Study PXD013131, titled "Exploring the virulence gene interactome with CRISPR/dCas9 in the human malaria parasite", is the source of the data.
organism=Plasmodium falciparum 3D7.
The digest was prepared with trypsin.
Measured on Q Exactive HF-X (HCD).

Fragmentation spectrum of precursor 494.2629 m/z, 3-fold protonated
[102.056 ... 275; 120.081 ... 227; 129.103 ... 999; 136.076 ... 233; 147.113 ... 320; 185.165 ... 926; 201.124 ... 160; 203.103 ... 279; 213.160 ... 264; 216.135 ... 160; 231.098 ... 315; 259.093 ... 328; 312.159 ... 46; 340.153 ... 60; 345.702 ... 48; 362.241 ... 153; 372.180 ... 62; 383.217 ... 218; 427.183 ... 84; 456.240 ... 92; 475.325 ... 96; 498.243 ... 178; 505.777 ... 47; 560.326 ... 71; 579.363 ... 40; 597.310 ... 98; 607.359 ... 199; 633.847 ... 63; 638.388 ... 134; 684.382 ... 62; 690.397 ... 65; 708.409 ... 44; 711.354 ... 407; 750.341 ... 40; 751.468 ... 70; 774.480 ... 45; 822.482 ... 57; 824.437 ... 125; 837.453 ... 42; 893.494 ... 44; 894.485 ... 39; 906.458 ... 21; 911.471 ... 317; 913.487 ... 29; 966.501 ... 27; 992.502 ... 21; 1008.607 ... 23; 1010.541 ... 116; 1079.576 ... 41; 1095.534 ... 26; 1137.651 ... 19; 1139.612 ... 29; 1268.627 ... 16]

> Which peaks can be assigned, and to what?
* 383.217 = y_3 +HAR
* 498.243 = y_4 +D
* 597.310 = y_5 +V
* 711.354 = y_6 +N
* 824.437 = y_7 +I
* 911.471 = y_8 +S
* 456.240 = y_8²⁺
* 1010.541 = y_9 +V
* 505.777 = y_9²⁺
* 1268.627 = y_11 +EE
* 213.160 = b_2 +VI
* 185.165 = a_2
* 372.180 = internal IEE
* 102.056 = imm E

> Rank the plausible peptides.
  VIEEVSINVDHAR 99%

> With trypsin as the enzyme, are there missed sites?
Missed cleavages: none.